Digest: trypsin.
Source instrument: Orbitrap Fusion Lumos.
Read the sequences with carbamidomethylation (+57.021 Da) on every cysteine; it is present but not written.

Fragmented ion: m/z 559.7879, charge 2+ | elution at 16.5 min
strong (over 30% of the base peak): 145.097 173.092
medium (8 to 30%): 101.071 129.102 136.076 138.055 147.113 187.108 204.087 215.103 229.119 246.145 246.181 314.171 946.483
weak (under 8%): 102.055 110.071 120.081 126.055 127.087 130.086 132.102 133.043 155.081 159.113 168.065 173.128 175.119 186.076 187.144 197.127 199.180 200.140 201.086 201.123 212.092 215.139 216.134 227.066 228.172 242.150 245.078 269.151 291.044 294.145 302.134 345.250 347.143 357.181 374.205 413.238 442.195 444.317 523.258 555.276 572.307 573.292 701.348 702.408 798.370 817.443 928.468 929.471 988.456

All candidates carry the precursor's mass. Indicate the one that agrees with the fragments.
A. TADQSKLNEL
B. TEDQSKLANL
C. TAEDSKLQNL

The answer is C.

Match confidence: high
Ions assigned: 145.097 is a2; 173.092 is b2; 229.119 is y2-NH3; 246.145 is y2; 101.071 is imm(Q); 946.483 is y8; 132.102 is y1; 102.055 is imm(E); 201.086 is int(AE); 817.443 is y7; 302.134 is b3; 242.150 is int(LQ); 155.081 is b2-H2O; 216.134 is int(SK); 702.408 is y6; 227.066 is int(ED-H2O); 374.205 is y3; 357.181 is y3-NH3; 245.078 is int(ED); 928.468 is y8-H2O